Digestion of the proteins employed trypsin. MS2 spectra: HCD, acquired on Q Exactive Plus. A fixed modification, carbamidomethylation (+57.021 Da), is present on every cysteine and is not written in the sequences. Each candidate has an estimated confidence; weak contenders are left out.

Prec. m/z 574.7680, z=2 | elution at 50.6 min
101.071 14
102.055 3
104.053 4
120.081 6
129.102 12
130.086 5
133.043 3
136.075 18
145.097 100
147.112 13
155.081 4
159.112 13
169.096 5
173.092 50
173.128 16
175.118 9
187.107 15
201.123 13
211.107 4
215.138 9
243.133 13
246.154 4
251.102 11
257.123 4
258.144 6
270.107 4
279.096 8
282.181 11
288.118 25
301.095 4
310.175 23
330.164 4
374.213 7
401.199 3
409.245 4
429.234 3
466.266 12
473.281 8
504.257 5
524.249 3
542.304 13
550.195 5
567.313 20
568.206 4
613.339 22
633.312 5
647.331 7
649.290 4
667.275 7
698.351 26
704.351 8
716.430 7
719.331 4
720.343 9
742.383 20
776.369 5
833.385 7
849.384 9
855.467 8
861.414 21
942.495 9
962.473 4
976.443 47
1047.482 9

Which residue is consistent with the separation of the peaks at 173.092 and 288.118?
For a gap of 115.026, the match is aspartate (D), with residue mass 115.027.

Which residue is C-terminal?
K, lysine.

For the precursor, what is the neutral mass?
1147.521 Da. Working: subtract the proton mass 1.00728 from the m/z, then multiply by 2.

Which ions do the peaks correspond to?
- 145.10: a(2)
- 173.09: b(2)
- 976.44: y(8)
- 698.35: y(6)
- 288.12: b(3)
- 310.18: y(2)
- 861.41: y(7)
- 567.31: y(5)
- 136.08: immonium Y
- 147.11: y(1)
- 129.10: y(1)-18
- 466.27: y(4)
- 251.10: DY-28 internal
- 1047.48: y(9)
- 279.10: DY internal
- 258.14: TGV internal
- 130.09: y(1)-17
- 270.11: b(3)-18
- 409.25: y(3)
- 155.08: b(2)-18
- 104.05: immonium M
- 524.25: y(9)(2+)

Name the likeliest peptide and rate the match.
* TADYMTGVYK (prob. 99%)

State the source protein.
Bet v I/Major latex protein domain-containing protein (Mp_1g02120, A0AAF6AKM0), residues 171 to 180 (not unique: other genes encoding it, 1).

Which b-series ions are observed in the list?
b2 and b3.